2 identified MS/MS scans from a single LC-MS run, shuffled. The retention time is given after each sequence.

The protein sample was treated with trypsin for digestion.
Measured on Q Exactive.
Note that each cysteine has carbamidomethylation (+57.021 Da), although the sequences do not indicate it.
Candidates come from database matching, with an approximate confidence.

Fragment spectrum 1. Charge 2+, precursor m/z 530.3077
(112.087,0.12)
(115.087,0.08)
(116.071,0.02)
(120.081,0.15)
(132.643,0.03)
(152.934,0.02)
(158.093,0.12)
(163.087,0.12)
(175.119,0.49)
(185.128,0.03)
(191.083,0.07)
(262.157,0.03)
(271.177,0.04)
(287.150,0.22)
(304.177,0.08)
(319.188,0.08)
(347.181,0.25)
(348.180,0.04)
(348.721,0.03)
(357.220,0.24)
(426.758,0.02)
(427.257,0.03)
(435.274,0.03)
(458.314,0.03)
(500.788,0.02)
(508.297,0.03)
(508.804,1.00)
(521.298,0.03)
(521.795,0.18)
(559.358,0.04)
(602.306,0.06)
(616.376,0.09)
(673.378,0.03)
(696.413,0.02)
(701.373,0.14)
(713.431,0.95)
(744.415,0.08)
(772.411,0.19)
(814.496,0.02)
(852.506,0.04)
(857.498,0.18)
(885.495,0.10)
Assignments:
mz,ion
175.12,y1 +R
458.31,y4 +VAL
559.36,y5 +T
616.38,y6 +G
713.43,y7 +P
357.22,y7^2
435.27,y8^2 +R
191.08,b1 +(carb)-F
347.18,b2 +R
602.31,b5 +PGT
701.37,b6 +V
772.41,b7 +A
885.50,b8 +L
158.09,y1-17
271.18,y2-17
852.51,y8-17
426.76,y8-17^2
163.09,a1
319.19,a2
673.38,a6
744.42,a7
857.50,a8
521.30,p-18^2
521.80,p-17^2
185.13,internal AL
112.09,imm R-17
120.08,imm F
Putative IDs:
#1 (carb)-FRPGTVALR (prob. 85%)
#2 none of these (prob. 15%)
Recorded at 88.8 min

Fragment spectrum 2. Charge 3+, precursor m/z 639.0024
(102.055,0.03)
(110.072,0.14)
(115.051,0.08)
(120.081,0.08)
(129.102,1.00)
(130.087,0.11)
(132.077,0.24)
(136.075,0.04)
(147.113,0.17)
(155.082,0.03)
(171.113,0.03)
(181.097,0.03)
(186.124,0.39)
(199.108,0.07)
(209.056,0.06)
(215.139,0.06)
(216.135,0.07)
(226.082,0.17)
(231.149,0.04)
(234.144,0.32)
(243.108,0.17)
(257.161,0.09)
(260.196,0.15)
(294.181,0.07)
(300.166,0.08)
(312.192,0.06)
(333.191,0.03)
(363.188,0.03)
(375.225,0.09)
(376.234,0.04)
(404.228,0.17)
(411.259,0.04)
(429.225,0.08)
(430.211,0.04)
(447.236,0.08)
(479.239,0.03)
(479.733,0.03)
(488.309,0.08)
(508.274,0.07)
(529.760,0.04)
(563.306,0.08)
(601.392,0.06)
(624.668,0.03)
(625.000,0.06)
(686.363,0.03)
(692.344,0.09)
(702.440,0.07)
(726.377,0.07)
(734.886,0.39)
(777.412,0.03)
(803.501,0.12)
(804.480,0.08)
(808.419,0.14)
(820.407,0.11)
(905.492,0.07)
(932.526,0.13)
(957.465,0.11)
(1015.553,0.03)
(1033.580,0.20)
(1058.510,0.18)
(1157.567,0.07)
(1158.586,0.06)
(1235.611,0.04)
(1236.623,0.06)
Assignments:
mz,ion
147.11,y1 +K
234.14,y2 +S
363.19,y3 +E
563.31,y5 +SL
692.34,y6 +E
820.41,y7 +Q
957.47,y8 +H
479.24,y8^2
1058.51,y9 +T
529.76,y9^2
1157.57,y10 +V
686.36,y12^2 +TL
734.89,y13^2 +P
808.42,y14^2 +F
115.05,b1 +(carb)-A
300.17,b3 +GK
447.24,b4 +F
129.10,y1-18
130.09,y1-17
216.14,y2-18
726.38,y13-17^2
429.23,b4-18
430.21,b4-17
294.18,internal PTL-18
312.19,internal PTL
333.19,internal GKF
411.26,internal PTLV
102.06,imm E
110.07,imm H
120.08,imm F
Putative IDs:
#1 (carb)-AGKFPTLVTHQESLESK (prob. 85%)
#2 none of these (prob. 15%)
Recorded at 100.6 min